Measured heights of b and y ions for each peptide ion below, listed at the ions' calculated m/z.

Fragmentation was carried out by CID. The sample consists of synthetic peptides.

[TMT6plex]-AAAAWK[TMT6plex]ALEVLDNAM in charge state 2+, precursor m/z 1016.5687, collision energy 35
301.207	10	b1
372.244	20	b2
443.282	40	b3
450.165	10	y4
514.319	60	b4
563.249	30	y5
564.850	30	b7++
621.392	100	b8++
662.318	30	y6
666.873	40	y10++
685.913	240	b9++
700.398	100	b5
735.448	450	b10++
759.913	30	y11++
791.990	619	b11++
795.432	40	y12++
830.950	30	y13++
849.503	999	b12++
866.469	40	y14++
904.444	50	y8
906.525	330	b13++
942.043	320	b14++
975.482	210	y9
1057.656	40	b6
1128.693	40	b7
1241.777	50	b8
1332.740	20	y10
1370.820	90	b9
1469.888	100	b10
1518.819	20	y11
1582.972	50	b11
1589.856	20	y12
1697.999	20	b12
1731.930	10	y14

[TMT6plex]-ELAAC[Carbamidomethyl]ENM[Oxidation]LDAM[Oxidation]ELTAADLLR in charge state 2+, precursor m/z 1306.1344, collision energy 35
401.287	250	y3
472.297	250	b2
543.334	375	b3
614.371	375	b4
658.388	250	y6
759.436	375	y7
774.402	250	b5
872.520	250	y8
903.444	375	b6
1001.563	125	y9
1017.487	375	b7
1148.598	125	y10
1164.523	125	b8
1219.635	999	y11
1277.607	250	b9
1392.634	749	b10
1447.746	125	y13

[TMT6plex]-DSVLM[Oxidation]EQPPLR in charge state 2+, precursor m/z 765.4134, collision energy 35
345.197	599	b1
432.229	200	b2
482.309	999	y4
531.298	400	b3
593.318	400	y10++
610.367	999	y5
644.382	599	b4
739.410	200	y6
920.460	599	b6
999.529	200	y8
1048.518	999	b7
1185.630	400	y10
1355.708	400	b10